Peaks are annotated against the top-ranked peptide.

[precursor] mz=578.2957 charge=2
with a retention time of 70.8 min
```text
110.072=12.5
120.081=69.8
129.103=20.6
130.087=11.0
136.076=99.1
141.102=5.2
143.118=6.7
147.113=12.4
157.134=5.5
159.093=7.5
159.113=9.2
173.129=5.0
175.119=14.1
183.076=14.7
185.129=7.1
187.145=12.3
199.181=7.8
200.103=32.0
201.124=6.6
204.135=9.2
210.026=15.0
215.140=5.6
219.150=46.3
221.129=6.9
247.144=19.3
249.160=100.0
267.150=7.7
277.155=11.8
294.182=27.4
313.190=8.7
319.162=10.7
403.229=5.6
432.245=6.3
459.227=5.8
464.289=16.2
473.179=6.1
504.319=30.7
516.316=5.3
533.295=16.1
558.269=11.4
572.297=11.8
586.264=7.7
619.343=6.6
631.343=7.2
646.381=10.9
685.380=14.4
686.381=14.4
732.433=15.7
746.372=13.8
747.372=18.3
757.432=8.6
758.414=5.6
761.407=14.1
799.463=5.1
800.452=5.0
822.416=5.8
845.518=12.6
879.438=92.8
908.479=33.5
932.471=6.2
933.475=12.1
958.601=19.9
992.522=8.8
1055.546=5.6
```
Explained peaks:
147.113 y1
294.182 y2
464.289 y4
822.416 y7
879.438 y8
992.522 y9
277.155 b2
129.103 y1-H2O
130.087 y1-NH3
249.160 a2
120.081 immonium F
136.076 immonium Y
159.093 immonium W
Candidate: YIGGWDGIFK
Est. probability: 99%
Molecular formula: C57H78N12O14
Monoisotopic mass: 1154.5760 Da
Mass error: +0.7 ppm
Matched intensity: 44%
Bond coverage: 6 of 9
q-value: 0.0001
Source protein: Cytochrome P450, family 27, subfamily A, polypeptide 7 (cyp27a1.1, F1Q7H1)
Measured neutral mass: 1154.577 Da
Order not fixed by the main ion series: G4-D6, G7-I8
Probably mixed in: RWQTLLSVDDLVER (3+, m/z 577.31): y1 175.119, y3 403.229, y4 516.316, b4 572.297, y5 631.343, b5 685.380, y6 746.372, y8 932.471

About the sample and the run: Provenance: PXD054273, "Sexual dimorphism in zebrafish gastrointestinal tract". Source species: Danio rerio. Sample conditions: material: gastrointestinal tract. Proteins were subjected to digestion with trypsin. Mass spectrometer Q Exactive HF, fragmentation HCD.